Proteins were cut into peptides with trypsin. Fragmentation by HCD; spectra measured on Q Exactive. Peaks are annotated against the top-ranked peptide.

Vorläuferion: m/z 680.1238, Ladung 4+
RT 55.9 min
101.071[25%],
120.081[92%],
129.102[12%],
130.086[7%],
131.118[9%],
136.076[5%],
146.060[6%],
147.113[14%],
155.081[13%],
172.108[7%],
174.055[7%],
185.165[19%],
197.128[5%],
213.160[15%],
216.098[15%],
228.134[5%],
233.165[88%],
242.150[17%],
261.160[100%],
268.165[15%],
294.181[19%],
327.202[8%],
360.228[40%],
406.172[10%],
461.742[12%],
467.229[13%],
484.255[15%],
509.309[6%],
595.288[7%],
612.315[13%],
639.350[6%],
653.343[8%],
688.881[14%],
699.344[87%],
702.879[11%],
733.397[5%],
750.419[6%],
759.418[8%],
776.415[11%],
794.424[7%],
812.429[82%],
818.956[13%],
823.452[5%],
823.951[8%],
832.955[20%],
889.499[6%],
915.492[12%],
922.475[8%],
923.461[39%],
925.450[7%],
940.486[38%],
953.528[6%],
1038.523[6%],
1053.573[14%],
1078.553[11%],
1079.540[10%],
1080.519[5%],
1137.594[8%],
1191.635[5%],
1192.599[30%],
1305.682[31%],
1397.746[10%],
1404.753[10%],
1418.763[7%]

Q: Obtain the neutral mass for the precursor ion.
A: Result 2716.466 Da; calc: (m/z − 1.00728) × 4.

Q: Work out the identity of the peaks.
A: y1 +K (147.113), y2 +F (294.181), y3 +W(kyn) (484.255), y4 +Q (612.315), y5 +S (699.344), y6 +L (812.429), y7 +Q (940.486), y8 +L (1053.573), b2 +FL (261.160), b3 +V (360.228), b6 +LNY (750.419), b11 (1397.746), b13^2+ +PG (776.415), b14^2+ +I (832.955), b15^2+ +L (889.499), b16^2+ +Q (953.528), y1-H2O (129.102), y1-NH3 (130.086), y3-NH3 (467.229), y4-NH3 (595.288), y6-H2O (794.424), y7-H2O (922.475), y7-NH3 (923.461), y7-H2O^2+ (461.742), b6-NH3 (733.397), b14-H2O^2+ (823.951), a2 (233.165), internal-PG (155.081), internal-LV-CO (185.165), internal-LV (213.160), internal-SQ (216.098), internal-LN (228.134), internal-LQ (242.150), internal-PGI (268.165), internal-VLN (327.202), internal-SQW(kyn) (406.172), internal-PGILQ (509.309), imm. Q (101.071), imm. F (120.081), imm. Y (136.076)

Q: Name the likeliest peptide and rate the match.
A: FLVLNYKDKFEPGILQLSQW(kyn)FK
How sure: 90%